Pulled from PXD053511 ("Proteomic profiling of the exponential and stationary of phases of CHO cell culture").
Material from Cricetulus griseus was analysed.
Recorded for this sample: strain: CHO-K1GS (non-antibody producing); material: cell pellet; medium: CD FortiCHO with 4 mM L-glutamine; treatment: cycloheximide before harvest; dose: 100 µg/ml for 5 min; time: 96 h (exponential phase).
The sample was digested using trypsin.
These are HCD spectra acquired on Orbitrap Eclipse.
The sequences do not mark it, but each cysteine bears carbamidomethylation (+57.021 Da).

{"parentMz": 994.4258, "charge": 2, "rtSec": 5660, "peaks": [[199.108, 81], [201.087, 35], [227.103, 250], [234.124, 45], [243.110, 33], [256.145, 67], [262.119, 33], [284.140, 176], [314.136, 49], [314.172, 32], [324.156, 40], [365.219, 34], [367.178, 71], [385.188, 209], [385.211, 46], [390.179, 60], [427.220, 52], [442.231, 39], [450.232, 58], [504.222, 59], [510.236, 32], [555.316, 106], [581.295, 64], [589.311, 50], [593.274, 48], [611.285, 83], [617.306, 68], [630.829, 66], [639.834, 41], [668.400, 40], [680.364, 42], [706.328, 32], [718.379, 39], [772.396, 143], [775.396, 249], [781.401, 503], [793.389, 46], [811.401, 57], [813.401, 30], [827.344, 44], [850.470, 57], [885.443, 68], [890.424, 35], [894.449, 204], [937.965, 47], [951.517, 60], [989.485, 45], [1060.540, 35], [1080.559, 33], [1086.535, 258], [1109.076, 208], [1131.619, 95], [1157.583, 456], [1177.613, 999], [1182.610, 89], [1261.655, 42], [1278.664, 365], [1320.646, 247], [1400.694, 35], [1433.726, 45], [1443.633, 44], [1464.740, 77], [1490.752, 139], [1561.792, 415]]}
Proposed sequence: GEAESAGDGLMDVMWEYK
Probability: 0.60
Alternative assignments: EKGGVVM[Oxidation]CENCMTSNQK [0.10]
The fragments do not clearly separate these candidates.
Measured neutral mass: 1986.837 Da
Assigned peaks for the first candidate: 1443.633 = y_12
Further peaks fit a co-eluting peptide: LSPEPWTPETGLVTDAFK [z=2] - 365.219 = y_3 | 427.220 = b_4 | 581.295 = y_5 | 680.364 = y_6 | 811.401 = b_7 | 850.470 = y_8 | 951.517 = y_9 | 1080.559 = y_10 | 1177.613 = y_11 | 1278.664 = y_12 | 1464.740 = y_13 | 1561.792 = y_14